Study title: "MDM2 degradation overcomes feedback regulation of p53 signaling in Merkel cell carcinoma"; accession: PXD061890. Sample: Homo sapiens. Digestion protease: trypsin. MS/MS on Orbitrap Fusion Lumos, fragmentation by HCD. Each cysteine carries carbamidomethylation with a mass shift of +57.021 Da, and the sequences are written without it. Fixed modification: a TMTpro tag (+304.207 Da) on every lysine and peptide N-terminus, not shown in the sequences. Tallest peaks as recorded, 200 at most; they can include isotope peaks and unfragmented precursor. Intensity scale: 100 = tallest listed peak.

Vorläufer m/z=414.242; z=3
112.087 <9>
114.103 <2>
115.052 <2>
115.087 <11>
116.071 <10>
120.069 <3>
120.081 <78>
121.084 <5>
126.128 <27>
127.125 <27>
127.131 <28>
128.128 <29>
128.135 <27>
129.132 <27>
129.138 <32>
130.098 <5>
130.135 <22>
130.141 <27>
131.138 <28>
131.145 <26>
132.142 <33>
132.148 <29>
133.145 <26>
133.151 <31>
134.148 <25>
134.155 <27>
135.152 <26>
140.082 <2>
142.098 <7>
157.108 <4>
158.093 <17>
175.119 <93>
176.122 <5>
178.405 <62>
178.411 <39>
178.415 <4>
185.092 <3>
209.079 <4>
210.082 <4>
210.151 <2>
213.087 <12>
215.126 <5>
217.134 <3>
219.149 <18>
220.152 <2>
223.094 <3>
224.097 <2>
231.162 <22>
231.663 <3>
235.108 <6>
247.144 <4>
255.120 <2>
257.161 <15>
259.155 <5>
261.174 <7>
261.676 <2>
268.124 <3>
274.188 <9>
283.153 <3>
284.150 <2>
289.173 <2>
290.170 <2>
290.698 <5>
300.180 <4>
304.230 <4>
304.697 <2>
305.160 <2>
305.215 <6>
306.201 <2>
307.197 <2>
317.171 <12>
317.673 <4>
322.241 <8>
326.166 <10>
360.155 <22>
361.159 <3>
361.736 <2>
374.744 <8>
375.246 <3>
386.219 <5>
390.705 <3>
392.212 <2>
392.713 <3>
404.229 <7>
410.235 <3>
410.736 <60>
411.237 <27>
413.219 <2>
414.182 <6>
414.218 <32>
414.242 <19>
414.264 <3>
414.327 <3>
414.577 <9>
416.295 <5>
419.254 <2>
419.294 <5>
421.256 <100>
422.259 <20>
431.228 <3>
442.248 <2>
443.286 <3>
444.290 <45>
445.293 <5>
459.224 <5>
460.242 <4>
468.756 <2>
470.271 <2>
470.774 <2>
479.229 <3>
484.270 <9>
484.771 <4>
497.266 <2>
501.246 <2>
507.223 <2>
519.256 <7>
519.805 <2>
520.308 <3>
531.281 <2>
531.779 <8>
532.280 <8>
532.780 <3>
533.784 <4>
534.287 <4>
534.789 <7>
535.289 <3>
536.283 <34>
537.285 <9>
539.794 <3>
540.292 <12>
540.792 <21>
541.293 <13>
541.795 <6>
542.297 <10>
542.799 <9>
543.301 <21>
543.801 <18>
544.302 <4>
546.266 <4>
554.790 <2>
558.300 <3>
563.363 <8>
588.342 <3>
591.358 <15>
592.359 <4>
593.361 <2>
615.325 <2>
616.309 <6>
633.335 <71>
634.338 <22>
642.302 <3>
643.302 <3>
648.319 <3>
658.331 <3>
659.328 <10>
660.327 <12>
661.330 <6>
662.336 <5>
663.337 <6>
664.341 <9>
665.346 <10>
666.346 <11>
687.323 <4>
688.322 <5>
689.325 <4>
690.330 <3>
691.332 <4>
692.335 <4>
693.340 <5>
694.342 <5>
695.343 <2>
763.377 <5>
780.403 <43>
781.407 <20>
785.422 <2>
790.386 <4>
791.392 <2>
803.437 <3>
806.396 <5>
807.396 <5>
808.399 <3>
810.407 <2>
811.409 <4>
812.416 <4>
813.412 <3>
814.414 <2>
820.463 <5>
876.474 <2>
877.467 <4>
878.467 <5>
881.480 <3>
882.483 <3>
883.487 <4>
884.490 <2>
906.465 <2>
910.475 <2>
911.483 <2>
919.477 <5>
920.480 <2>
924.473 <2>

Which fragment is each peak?
y1 = 175.119, y2 = 274.188, y3 = 421.256, y4 = 536.283, y5 = 633.335, y5 2+ = 317.171, y6 = 780.403, y6 2+ = 390.705, b1 2+ = 231.162, b2 2+ = 304.697, b4 = 820.463, b4 2+ = 410.736, b5 2+ = 484.270, y1-H2O = 157.108, y1-NH3 = 158.093, y2-NH3 = 257.161, y3-NH3 = 404.229, y4-NH3 = 519.256, y5-H2O = 615.325, y5-NH3 = 616.309, y6-NH3 = 763.377, b2-NH3 = 591.358, b4-NH3 = 803.437, prec 3+ = 414.242, internal PD-CO = 185.092, internal PD = 213.087, internal FV-CO = 219.149, internal FV = 247.144, internal FPD = 360.155, internal PDFV = 459.224, internal FPDF = 507.223, imm. R-NH3 = 112.087, imm. F = 120.081, tag ion = 305.215, reporter = 126.128, reporter = 127.125, reporter = 127.131, reporter = 128.128, reporter = 128.135, reporter = 129.132, reporter = 129.138, reporter = 130.135, reporter = 130.141, reporter = 131.138, reporter = 131.145, reporter = 132.142, reporter = 132.148, reporter = 133.145, reporter = 133.151, reporter = 134.148, reporter = 134.155, reporter = 135.152, imm. F isotope = 121.084, y1 isotope = 176.122, internal FV-CO isotope = 220.152, b1 2+ isotope = 231.663, y5 2+ isotope = 317.673, internal FPD isotope = 361.159, b4 2+ isotope = 411.237, prec 3+ isotope = 414.577, y3 isotope = 422.259, b5 2+ isotope = 484.771, y4 isotope = 537.285, b2-NH3 isotope = 592.359, b2-NH3 2nd isotope = 593.361, y5 isotope = 634.338, y6 isotope = 781.407

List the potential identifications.
RFPDFVR
How sure: 0.99

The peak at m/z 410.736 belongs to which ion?
m/z: 410.736 | Ion: b4 2+ | Description: the first 4 residues (RFPD), charge 2+